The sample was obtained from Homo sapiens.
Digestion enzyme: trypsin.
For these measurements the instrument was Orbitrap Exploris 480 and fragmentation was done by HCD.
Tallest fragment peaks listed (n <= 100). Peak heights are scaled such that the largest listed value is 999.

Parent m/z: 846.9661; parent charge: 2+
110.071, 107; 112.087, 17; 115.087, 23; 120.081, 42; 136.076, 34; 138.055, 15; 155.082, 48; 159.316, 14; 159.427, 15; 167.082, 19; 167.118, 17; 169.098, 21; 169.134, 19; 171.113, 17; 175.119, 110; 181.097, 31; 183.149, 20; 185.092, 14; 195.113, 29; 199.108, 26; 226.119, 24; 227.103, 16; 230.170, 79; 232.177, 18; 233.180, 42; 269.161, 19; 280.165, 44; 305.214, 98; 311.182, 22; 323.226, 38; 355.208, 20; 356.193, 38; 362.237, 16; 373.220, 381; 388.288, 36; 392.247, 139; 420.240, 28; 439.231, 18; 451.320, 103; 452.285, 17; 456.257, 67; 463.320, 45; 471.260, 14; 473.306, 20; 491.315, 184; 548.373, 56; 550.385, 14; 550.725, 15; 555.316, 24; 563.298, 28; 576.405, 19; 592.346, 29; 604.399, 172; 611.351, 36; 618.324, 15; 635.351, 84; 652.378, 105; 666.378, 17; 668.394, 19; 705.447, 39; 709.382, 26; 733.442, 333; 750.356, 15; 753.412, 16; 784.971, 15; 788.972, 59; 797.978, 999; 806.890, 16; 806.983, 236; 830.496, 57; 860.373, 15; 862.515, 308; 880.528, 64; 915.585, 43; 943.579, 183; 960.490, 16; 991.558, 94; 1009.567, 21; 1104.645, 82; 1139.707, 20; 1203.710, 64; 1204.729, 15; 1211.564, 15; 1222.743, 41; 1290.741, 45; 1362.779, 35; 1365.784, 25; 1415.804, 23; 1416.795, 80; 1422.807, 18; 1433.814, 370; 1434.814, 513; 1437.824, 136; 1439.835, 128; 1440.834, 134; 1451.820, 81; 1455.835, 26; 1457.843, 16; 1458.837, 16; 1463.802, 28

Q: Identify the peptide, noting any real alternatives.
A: [+304.2071]-SVIEPLPVT[+79.9663]PTR
Confidence: 0.99

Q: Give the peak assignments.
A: immonium R-17 = 112.087 | PT-28 internal = 171.113 | y1 = 175.119 | PT-18 internal = 181.097 | PT internal = 199.108 | EP internal = 227.103 | tag ion = 305.214 | y3-18 = 355.208 | y3-17 = 356.193 | y3 = 373.220 | b1 = 392.247 | y4-98 = 456.257 | a2 = 463.320 | b2-18 = 473.306 | b2 = 491.315 | a3 = 576.405 | b3 = 604.399 | y6-98 = 652.378 | a4 = 705.447 | b4 = 733.442 | y6 = 750.356 | precursor-98^2 = 797.978 | b5 = 830.496 | y8-98 = 862.515 | a6 = 915.585 | b6 = 943.579 | y8 = 960.490 | y9-98 = 991.558 | y10-98 = 1104.645 | b8 = 1139.707 | y11-98 = 1203.710 | b9-98 = 1222.743

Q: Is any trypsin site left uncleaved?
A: Missed cleavages: none.

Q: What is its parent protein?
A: Serine/threonine-protein kinase PAK 1 (PAK1, Q13153), residues 204 to 215.

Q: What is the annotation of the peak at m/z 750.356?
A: What appears at m/z 750.356 is y6, namely the last 6 residues (PVTPTR), charge 1+.